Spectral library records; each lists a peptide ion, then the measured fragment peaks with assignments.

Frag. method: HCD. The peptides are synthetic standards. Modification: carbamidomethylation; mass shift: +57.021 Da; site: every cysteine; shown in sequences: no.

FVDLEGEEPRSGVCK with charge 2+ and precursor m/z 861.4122
(120.081,27) <immonium F>
(129.103,51) <y1-18>
(130.086,13) <y1-17>
(147.113,25) <y1>
(147.411,10)
(175.119,12)
(178.215,13)
(201.123,10) <int DL-28>
(219.150,61) <a2>
(229.118,17) <int DL>
(243.133,9) <int LE>
(247.144,21) <b2>
(258.145,9)
(261.155,9)
(307.144,34) <y2>
(358.161,9) <int DLE>
(362.171,96) <b3>
(376.188,9)
(447.260,22)
(505.228,12)
(550.267,9) <y5>
(559.768,8) <y10^2>
(576.302,8) <a5>
(604.298,13) <b5>
(680.832,53) <y12^2>
(738.344,53) <y13^2>
(780.987,8)
(787.264,8)
(787.348,11)
(788.377,12)
(789.369,9)
(790.357,8) <b7>
(803.421,85) <y7>
(803.903,8)
(807.363,8)
(807.852,15)
(807.917,24)
(808.406,19)
(808.871,8)
(817.316,8)
(821.414,10)
(826.335,39)
(829.435,12)
(829.899,28)
(830.389,18)
(832.373,10)
(833.932,8)
(839.908,9)
(843.403,11)
(843.879,16)
(852.406,38) <p-18^2>
(852.910,46) <p-18^2 13C>
(919.403,13) <b8>
(932.462,24) <y8>
(997.475,8)
(1061.505,19) <y9>
(1118.528,100) <y10>
(1229.545,15)
(1231.542,9)
(1247.569,55) <y11>
(1360.650,12) <y12>
(1361.656,13) <y12 13C>
(1415.688,15) <b13>
(1475.675,34) <y13>
Match confidence: high